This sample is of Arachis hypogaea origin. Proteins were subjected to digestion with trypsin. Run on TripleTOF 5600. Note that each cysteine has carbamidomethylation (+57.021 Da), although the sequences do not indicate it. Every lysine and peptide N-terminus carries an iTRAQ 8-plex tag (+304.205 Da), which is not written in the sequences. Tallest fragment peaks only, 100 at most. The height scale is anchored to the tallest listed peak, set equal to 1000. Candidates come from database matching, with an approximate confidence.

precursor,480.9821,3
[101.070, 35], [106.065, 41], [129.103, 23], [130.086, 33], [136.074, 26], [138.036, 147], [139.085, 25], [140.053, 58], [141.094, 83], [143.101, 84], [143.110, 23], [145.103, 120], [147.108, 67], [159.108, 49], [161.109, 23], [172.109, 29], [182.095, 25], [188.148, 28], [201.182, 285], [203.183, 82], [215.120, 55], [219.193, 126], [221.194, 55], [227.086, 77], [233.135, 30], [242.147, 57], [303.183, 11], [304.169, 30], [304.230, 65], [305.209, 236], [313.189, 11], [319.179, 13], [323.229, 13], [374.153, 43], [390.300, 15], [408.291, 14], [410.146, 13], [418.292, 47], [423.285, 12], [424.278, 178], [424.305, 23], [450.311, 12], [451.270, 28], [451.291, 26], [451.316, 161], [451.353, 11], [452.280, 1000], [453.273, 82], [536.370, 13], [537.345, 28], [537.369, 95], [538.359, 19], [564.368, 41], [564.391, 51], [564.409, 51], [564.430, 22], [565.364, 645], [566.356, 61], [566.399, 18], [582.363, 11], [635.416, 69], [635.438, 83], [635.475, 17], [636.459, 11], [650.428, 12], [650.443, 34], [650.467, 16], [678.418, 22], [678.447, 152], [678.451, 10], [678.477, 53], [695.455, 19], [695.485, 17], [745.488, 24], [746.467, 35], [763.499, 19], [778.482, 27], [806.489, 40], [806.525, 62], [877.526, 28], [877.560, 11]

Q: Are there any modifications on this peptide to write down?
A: Negative.

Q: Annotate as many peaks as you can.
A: y1 451.316, y2 564.409, y3 635.438, y4 763.499, b1 452.280, b2 565.364, b3 678.451, y4-H2O 745.488, y4-NH3 746.467, a2 537.369, a3 650.443, internal LQA 313.189, Q immonium 101.070

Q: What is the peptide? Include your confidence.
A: FLLQAIK
Confidence: 0.99

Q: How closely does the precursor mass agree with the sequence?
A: Compared with the calculated m/z (480.9848), the error amounts to -5.6 ppm.